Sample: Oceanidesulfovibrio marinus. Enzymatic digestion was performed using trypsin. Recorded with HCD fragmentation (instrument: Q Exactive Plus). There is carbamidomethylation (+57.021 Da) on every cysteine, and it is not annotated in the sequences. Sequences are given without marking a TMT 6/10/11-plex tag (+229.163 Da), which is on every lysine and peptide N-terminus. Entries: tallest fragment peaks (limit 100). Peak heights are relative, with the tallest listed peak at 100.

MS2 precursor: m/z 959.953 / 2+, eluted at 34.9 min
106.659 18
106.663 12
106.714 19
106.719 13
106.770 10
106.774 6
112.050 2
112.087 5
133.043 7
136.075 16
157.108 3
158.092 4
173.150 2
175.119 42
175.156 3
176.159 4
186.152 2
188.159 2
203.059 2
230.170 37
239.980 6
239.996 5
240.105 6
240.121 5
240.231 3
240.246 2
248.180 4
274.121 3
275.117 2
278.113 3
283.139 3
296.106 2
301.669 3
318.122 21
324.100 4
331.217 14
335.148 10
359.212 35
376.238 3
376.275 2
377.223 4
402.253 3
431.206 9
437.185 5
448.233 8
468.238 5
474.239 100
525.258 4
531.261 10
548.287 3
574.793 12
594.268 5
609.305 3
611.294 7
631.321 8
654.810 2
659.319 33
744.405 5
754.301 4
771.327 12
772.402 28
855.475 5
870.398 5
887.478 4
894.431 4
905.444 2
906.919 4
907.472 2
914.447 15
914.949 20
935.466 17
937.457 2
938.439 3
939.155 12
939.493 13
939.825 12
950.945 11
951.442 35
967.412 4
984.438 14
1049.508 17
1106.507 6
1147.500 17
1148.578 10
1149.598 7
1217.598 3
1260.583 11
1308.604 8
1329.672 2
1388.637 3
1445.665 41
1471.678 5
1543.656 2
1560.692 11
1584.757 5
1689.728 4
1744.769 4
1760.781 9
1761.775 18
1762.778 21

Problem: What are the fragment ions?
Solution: R-NH3 immonium 112.087, C(cam) immonium 133.043, Y immonium 136.075, y1-H2O 157.108, y1-NH3 158.092, y1 175.119, intact tag 230.170, int LC 274.121, int YN 278.113, int CY-CO 296.106, y2-NH3 318.122, int CY 324.100, a1 331.217, y2 335.148, b1 359.212, y3-NH3 431.206, int CYL 437.185, y3 448.233, b2 474.239, b3 531.261, y4-NH3 594.268, y4 611.294, a4 631.321, b4 659.319, a5 744.405, y5-NH3 754.301, y5 771.327, b5 772.402, y6 870.398, a6 907.472, b6 935.466, p-H2O^2 950.945, p-NH3^2 951.442, y7-NH3 967.412, y7 984.438, b7 1049.508, y8 1147.500, b8 1148.578, y9 1260.583, b9 1308.604, y10 1388.637, y11 1445.665, b10 1471.678, y12-NH3 1543.656, y12 1560.692, b11 1584.757, b12 1744.769

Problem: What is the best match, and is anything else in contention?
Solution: EDGQLYNVCYLCR [firm]

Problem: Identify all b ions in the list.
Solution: b1, b2, b3, b4, b5, b6, b7, b8, b9, b10, b11 and b12.

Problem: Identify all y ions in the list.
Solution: y1, y2, y3, y4, y5, y6, y7, y8, y9, y10, y11 and y12.

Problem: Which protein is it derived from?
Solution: GNAT family N-acetyltransferase (E8L03_20065, A0ABX6NKE5), residues 320 to 332 (shared; other genes: 1).

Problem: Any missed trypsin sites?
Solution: There are none.